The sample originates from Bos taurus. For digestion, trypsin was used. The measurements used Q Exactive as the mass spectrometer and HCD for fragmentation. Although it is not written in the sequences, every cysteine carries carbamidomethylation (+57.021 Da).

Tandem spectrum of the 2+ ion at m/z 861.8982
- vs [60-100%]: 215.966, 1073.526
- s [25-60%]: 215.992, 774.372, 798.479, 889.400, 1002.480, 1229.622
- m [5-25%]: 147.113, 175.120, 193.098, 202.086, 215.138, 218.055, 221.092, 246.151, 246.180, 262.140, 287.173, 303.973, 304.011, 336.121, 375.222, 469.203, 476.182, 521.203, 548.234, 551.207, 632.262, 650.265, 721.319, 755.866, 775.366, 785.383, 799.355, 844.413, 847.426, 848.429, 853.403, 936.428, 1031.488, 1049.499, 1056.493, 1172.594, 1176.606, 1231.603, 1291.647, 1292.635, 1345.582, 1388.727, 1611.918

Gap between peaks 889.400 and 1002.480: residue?
For a gap of 113.080, the match is leucine or isoleucine (L/I), with residue mass 113.084.

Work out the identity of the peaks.
| m/z | ion |
|---|---|
| 147.113 | y1 |
| 246.180 | y2 |
| 375.222 | y3 |
| 774.372 | y7 |
| 889.400 | y8 |
| 1002.480 | y9 |
| 1073.526 | y10 |
| 1172.594 | y11 |
| 1229.622 | y12 |
| 221.092 | b2 |
| 336.121 | b3 |
| 551.207 | b6 |
| 650.265 | b7 |
| 721.319 | b8 |
| 1056.493 | y10-NH3 |
| 476.182 | b5-H2O |
| 632.262 | b7-H2O |
| 193.098 | a2 |
| 853.403 | precursor-NH3 2+ |

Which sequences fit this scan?
  GYDSAGVAIDGNNNEVK	99%

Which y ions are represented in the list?
y1, y2, y3, y7, y8, y9, y10, y11 and y12.

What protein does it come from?
Glutamine--fructose-6-phosphate aminotransferase [isomerizing] 2 (GFPT2, Q08DQ2), residues 34 to 50.

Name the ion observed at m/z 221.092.
At m/z 221.092 the ion is b2, which denotes the first 2 residues (GY), charge 1+.